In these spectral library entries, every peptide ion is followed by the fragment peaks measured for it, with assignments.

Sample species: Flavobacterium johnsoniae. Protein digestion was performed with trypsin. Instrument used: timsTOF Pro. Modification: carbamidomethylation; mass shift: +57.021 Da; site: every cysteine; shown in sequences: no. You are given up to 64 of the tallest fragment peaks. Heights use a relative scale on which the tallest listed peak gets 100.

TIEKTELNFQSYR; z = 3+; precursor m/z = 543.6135
216.142 <6>, 277.134 <5>, 287.143 <4>, 307.132 <6>, 333.647 <4>, 338.185 <16> <y2>, 344.181 <6> <b3>, 361.203 <5>, 377.687 <4>, 399.184 <4> <y6-17^2>
425.215 <46> <y3>, 472.272 <5> <b4>, 532.260 <4>, 536.246 <11> <y4-17>, 537.251 <13>, 552.256 <5>, 553.271 <40> <y4>, 556.296 <9> <b5-17>, 572.780 <4>, 573.311 <7>
573.336 <5> <b5>, 583.318 <5>, 586.320 <6>, 601.322 <12>, 626.312 <5>, 632.692 <5>, 665.295 <6>, 674.369 <5>, 683.312 <5> <y5-17>, 684.357 <15> <b6-18>
685.308 <5>, 690.828 <5>, 691.343 <11>, 699.341 <21> <y11-17^2>, 700.344 <100> <y5>, 707.839 <8> <y11^2>, 715.360 <9>, 732.359 <5>, 736.329 <5>, 744.429 <5>
756.388 <4>, 764.394 <7> <y12^2>, 769.325 <4>, 780.325 <5>, 797.353 <7> <y6-17>, 808.330 <4>, 814.385 <49> <y6>, 815.452 <25> <b7>, 826.347 <9>, 880.445 <5>
911.476 <5> <b8-18>, 912.475 <10> <b8-17>, 927.477 <5> <y7>, 929.496 <7> <b8>, 930.489 <16>, 975.511 <7>, 1056.504 <14> <y8>, 1140.548 <6> <y9-17>, 1157.552 <6> <y9>, 1158.569 <6>
1285.650 <24> <y10>, 1389.701 <15>, 1414.699 <65> <y11>, 1518.736 <12>
Estimated probability: 0.99

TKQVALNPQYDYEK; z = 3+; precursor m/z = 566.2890
248.107 <54>, 276.155 <43> <y2>, 276.178 <69>, 299.167 <30>, 384.223 <61>, 428.176 <49>, 431.245 <60>, 457.276 <59> <b4>, 463.708 <49>, 471.709 <95> <y7^2>
497.243 <36>, 508.250 <46>, 511.708 <61>, 512.220 <63>, 512.292 <49>, 522.916 <10>, 526.271 <40>, 528.311 <33> <b5>, 532.249 <18>, 552.766 <52>
569.310 <42>, 581.319 <10>, 587.317 <34>, 612.197 <40>, 624.368 <34> <b6-17>, 625.389 <34>, 635.240 <25>, 641.349 <35>, 641.401 <62> <b6>, 643.412 <35>
656.370 <26>, 660.238 <27>, 665.366 <18>, 667.382 <20>, 677.310 <44>, 690.370 <54>, 717.304 <59> <y5>, 725.361 <34> <y12-18^2>, 727.260 <35>, 729.320 <31>
738.410 <36> <b7-17>, 743.323 <29>, 755.441 <59> <b7>, 756.449 <71>, 767.411 <36>, 795.367 <29>, 797.320 <35>, 813.358 <26>, 828.352 <32> <y6-17>, 845.361 <100> <y6>
847.360 <36>, 907.393 <26>, 942.402 <24>, 942.429 <74> <y7>, 943.418 <81>, 1012.447 <27>, 1056.459 <20> <y8>, 1068.423 <24>
Estimated probability: 0.99

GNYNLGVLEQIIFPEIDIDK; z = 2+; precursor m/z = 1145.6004
229.112 <2>, 235.095 <2>, 340.260 <2>, 404.204 <4>, 444.212 <2>, 490.246 <3> <y4>, 491.255 <2>, 500.271 <2>, 513.206 <2>, 515.196 <3>
520.283 <2>, 534.265 <3> <a5>, 545.235 <8> <b5-17>, 562.263 <7> <b5>, 586.228 <2>, 586.285 <2>, 591.288 <2>, 601.269 <2> <b6-18>, 602.286 <2>, 603.332 <3> <y5>
622.260 <2>, 690.355 <3> <a7>, 701.324 <10> <b7-17>, 702.344 <2>, 718.347 <6> <b7>, 773.362 <2>, 798.384 <2>, 803.446 <3>, 814.429 <2>, 815.409 <3>
829.428 <33> <y7>, 867.488 <2>, 868.425 <2>, 917.385 <2>, 960.487 <6> <b9>, 961.544 <2>, 966.988 <2>, 976.499 <21> <y8>, 992.518 <2>, 998.058 <2>
1027.031 <2>, 1034.443 <2>, 1054.534 <2>, 1055.131 <2>, 1085.509 <2>, 1088.542 <14> <b10>, 1089.582 <8> <y9>, 1110.601 <2>, 1137.036 <2>, 1148.073 <2>
1156.589 <2>, 1184.586 <2> <b11-17>, 1202.656 <5> <y10>, 1288.666 <2>, 1291.089 <2>, 1314.703 <4> <b12>, 1315.707 <11>, 1329.705 <9>, 1436.226 <2>, 1459.794 <2> <y12>
1462.771 <4>, 1464.782 <4>, 2273.162 <11>, 2290.205 <100> <p>
Estimated probability: 0.99